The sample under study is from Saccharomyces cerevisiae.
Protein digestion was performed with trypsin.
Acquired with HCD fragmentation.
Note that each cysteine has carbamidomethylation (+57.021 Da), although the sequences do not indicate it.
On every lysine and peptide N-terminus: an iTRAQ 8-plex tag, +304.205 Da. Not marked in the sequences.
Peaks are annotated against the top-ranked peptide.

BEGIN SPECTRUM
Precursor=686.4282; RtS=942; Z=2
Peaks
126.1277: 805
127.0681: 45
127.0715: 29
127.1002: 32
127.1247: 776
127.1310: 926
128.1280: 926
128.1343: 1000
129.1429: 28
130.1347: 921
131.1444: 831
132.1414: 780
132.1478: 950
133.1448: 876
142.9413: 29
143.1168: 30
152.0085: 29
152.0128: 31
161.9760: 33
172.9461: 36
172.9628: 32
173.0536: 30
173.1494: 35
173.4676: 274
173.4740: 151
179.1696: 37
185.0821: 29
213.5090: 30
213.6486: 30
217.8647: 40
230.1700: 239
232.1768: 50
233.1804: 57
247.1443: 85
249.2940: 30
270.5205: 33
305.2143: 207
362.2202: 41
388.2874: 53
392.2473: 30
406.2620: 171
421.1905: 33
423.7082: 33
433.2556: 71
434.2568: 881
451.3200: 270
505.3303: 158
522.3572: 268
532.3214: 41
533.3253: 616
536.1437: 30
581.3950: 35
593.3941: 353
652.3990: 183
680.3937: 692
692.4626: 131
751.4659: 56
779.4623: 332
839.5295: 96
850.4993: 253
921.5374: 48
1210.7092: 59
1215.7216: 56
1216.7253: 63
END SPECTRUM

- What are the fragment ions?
  451.32 y1 +K; 522.36 y2 +A; 593.39 y3 +A; 692.46 y4 +V; 839.53 y5 +F; 434.26 b1 +E; 533.33 b2 +V; 680.39 b3 +F; 779.46 b4 +V; 850.50 b5 +A; 921.54 b6 +A; 406.26 a1; 505.33 a2; 652.40 a3; 751.47 a4; 305.21 tag ion

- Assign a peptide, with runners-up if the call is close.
  - EVFVAAK	near certain, 99%

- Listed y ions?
  y1, y2, y3, y4 and y5.

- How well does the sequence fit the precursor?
  From the calculated m/z, 686.4264, an error of +2.6 ppm follows.